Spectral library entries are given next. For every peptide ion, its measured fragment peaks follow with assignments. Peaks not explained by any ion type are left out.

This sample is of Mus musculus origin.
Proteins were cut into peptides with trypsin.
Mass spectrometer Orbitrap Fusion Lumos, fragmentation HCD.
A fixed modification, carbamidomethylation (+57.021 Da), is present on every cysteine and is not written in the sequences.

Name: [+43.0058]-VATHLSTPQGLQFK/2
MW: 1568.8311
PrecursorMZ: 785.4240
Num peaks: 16
120.0809 215 F immonium
129.1022 112 y1-H2O
147.1132 415 y1
294.1830 207 y2
422.2415 195 y3
434.2194 218 b4-H2O
452.2280 350 b4
565.3126 295 b5
628.3463 602 y11²⁺
678.8631 295 y12²⁺
714.3898 252 y13²⁺
753.3926 191 b7
776.4225 228 precursor-H2O²⁺
817.4598 851 y7
1005.5334 999 y9
1118.6144 437 y10
P(correct): 0.85

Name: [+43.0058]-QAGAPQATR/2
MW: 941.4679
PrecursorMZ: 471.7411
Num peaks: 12
144.0769 184 a1
172.0718 402 b1
175.1185 279 y1
226.0821 132 b2-NH3
226.1189 110 int(GAP)
243.1093 159 b2
283.1039 499 b3-NH3
286.6614 354 y5²⁺
300.1304 187 b3
572.3154 999 y5
700.3715 410 y7
771.4112 717 y8
P(correct): 0.85